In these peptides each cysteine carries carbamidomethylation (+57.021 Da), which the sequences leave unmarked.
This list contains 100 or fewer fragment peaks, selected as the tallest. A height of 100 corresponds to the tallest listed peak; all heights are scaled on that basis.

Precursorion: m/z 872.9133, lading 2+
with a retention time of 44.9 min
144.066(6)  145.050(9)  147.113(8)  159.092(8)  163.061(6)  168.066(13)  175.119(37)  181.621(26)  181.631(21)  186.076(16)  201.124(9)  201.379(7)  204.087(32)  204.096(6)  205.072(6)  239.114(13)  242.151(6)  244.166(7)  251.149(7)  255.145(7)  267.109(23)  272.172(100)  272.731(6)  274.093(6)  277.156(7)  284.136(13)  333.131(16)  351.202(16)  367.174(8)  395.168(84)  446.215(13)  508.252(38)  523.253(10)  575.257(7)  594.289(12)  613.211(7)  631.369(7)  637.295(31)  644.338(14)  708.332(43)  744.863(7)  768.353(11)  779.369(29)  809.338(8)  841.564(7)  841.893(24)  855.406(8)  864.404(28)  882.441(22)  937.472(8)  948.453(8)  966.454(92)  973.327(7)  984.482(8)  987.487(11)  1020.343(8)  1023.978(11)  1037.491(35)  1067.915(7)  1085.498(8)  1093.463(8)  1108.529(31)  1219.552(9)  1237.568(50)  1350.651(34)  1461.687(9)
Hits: {"(fo)-THQIEAAPTSSAGDGFK": "likely, 75%", "T(fo)HQIEAAPTSSAGDGFK": "unlikely, 15%"}
These differ only in where the modification sits.
From protein: Sterol carrier protein 2 (Scp2, G3GW11); Residues: 416-432; Protein's organism: Cricetulus griseus; Neutral mass: 1743.812 Da
Annotated peaks, assuming the first: y1 = 147.113 | a2 = 239.114 | int(QI) = 242.151 | b2 = 267.109 | y2-17 = 277.156 | y3 = 351.202 | a3 = 367.174 | b3 = 395.168 | b4 = 508.252 | y5 = 523.253 | y6 = 594.289 | b5 = 637.295 | b6 = 708.332 | y8 = 768.353 | b7 = 779.369 | parent-17^2 = 864.404 | y10 = 966.454 | y11 = 1037.491 | y12 = 1108.529 | y13-18 = 1219.552 | y13 = 1237.568 | y14 = 1350.651 | y15-17 = 1461.687

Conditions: The sample was sourced from Cricetulus griseus. Experimental condition: strain: CHO-K1GS (non-antibody producing); material: cell pellet; medium: CD FortiCHO with 4 mM L-glutamine; treatment: cycloheximide before harvest; dose: 100 µg/ml for 5 min; time: 96 h (exponential phase). Enzyme: trypsin. The spectra come from Orbitrap Eclipse, and fragmentation was by HCD.